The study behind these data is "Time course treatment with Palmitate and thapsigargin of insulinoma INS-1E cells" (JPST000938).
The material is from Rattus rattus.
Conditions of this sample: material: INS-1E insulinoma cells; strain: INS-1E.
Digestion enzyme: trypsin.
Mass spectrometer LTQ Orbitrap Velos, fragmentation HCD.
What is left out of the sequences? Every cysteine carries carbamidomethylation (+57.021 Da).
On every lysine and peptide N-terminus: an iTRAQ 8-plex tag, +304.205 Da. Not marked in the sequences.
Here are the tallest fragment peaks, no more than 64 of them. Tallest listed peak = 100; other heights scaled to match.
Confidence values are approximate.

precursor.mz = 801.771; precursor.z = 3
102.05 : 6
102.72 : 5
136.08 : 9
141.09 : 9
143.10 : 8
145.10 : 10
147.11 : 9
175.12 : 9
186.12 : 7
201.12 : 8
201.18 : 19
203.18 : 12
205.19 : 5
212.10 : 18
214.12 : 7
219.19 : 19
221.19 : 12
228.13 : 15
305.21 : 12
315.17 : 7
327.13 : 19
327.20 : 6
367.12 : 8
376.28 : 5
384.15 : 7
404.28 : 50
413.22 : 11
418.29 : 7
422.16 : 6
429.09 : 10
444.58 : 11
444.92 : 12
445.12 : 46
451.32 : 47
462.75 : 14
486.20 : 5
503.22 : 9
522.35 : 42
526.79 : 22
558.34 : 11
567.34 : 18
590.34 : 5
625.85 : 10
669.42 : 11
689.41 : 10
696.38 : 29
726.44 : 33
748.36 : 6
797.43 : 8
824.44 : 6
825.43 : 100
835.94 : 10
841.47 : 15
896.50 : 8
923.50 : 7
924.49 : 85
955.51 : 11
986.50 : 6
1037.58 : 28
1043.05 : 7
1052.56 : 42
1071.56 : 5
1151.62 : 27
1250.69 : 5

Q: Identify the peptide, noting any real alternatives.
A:
  VYEEVLNVTPNDGFAK: 0.99

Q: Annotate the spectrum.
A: imm E (102.05), imm Y (136.08), internal NV-CO (186.12), internal VT (201.12), internal PN (212.10), internal NV (214.12), internal LN (228.13), tag ion (305.21), internal NVT (315.17), internal PND (327.13), internal VLN (327.20), a1 (376.28), internal PNDG (384.15), b1 (404.28), internal YEE (422.16), y1 (451.32), y2 (522.35), y7++ (526.79), b2 (567.34), y3 (669.42), b3 (696.38), y4 (726.44), a4 (797.43), y5-NH3 (824.44), b4 (825.43), y5 (841.47), a5 (896.50), b5 (924.49), y6 (955.51), b6 (1037.58), y7 (1052.56), b7 (1151.62), b8 (1250.69)